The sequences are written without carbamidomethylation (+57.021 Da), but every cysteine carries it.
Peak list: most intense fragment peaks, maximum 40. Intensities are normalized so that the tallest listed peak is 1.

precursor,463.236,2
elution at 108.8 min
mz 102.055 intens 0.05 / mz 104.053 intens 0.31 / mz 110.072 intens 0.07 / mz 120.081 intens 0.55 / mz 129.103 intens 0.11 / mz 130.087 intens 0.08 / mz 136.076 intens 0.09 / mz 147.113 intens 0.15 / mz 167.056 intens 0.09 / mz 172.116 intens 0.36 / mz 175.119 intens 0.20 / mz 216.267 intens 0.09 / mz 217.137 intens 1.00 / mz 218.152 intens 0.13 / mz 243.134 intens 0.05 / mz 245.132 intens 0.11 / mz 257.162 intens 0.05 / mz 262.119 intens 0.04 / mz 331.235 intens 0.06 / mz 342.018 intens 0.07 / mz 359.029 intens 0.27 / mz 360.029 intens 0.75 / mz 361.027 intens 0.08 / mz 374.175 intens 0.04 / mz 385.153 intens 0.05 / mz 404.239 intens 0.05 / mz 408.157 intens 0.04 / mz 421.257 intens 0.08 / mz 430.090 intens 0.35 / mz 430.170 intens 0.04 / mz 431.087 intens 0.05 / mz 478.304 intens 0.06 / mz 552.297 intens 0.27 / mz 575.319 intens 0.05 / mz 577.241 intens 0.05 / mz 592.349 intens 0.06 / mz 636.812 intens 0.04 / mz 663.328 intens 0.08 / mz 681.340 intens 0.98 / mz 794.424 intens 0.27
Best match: MIEMFVR (prob. 95%)
Modified residues: none
Formula: C41H68N10O10S2
Bond coverage: 5 of 6
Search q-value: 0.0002
Taxon: Homo sapiens
Measured neutral mass: 924.457 Da
Order not shown by the fragments: F5-V6
Peak labels:
* 102.06 = imm. E
* 104.05 = imm. M
* 120.08 = imm. F
* 175.12 = y1
* 217.14 = a2
* 243.13 = internal IE
* 245.13 = b2
* 257.16 = y2-NH3
* 374.18 = b3
* 408.16 = internal EMF
* 421.26 = y3
* 552.30 = y4
* 663.33 = y5-H2O
* 681.34 = y5
* 794.42 = y6

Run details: Sample species: Homo sapiens. Conditions of this sample: material: brain tissue; clinical group: idiopathic Parkinson's disease. The enzyme used for digestion was trypsin. The fragmentation method was HCD, and the measurements were made on Q Exactive HF.